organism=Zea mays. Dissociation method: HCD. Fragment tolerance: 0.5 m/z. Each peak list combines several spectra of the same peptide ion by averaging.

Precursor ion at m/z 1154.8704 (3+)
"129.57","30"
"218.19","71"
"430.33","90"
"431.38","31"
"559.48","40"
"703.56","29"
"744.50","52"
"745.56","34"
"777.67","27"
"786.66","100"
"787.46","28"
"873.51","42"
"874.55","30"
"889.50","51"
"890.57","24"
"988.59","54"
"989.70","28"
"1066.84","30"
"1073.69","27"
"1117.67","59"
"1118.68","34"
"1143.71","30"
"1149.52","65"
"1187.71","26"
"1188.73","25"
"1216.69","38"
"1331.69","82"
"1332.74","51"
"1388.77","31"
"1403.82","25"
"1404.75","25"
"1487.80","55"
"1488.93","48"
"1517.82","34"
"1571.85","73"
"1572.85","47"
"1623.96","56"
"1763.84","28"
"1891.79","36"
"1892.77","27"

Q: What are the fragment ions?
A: 218.19 is y2 | 430.33 is y4 | 744.50 is y7 | 873.51 is y8 | 1073.69 is y10 | 1187.71 is y11 | 1403.82 is y13 | 1571.85 is y15 | 786.66 is y15^2+ | 1066.84 is y20^2+ | 703.56 is b6 | 889.50 is b8 | 1117.67 is b10 | 1216.69 is b11 | 1331.69 is b12 | 1487.80 is b14 | 1891.79 is b17 | 559.48 is y5 or b10^2+ | 988.59 is b9 or y18^2+ | 1388.77 is b13 or b26^2+ | 431.38 is y4 isotope | 890.57 is b8 isotope | 1118.68 is b10 isotope | 1332.74 is b12 isotope | 1404.75 is y13 isotope | 1488.93 is b14 isotope | 1572.85 is y15 isotope | 1892.77 is b17 isotope

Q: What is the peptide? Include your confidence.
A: RYGIVNGEVEVDGVC(+57.02)DEPASENTVEGKEPDAK (prob. 0.99)

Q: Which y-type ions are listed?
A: y2, y4, y7, y8, y10, y11, y13, y15 and y20.